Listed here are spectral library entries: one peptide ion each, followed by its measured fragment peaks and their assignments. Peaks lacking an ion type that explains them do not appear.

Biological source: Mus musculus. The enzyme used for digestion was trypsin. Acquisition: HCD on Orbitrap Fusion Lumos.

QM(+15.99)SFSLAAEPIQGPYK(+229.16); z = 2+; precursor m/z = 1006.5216
```text
m=120.081 h=6 "Imm-F"
m=230.170 h=18 "tag ion"
m=258.091 h=7 "b2-H2O"
m=259.075 h=17 "b2-NH3"
m=276.101 h=9 "b2"
m=339.203 h=6 "int PIQ"
m=345.123 h=7 "b3-H2O"
m=346.107 h=28 "b3-NH3"
m=363.134 h=4 "b3"
m=376.276 h=28 "y1"
m=493.175 h=8 "b4-NH3"
m=539.339 h=5 "y2"
m=580.207 h=7 "b5-NH3"
m=636.392 h=42 "y3"
m=693.413 h=88 "y4"
m=804.445 h=30 "y5-NH3"
m=821.472 h=33 "y5"
m=934.556 h=10 "y6"
m=1014.582 h=8 "y7-NH3"
m=1031.609 h=100 "y7"
m=1142.640 h=10 "y8-H2O"
m=1160.651 h=13 "y8"
m=1231.689 h=16 "y9"
m=1302.724 h=18 "y10"
m=1502.839 h=5 "y12"
```
Match confidence: 99%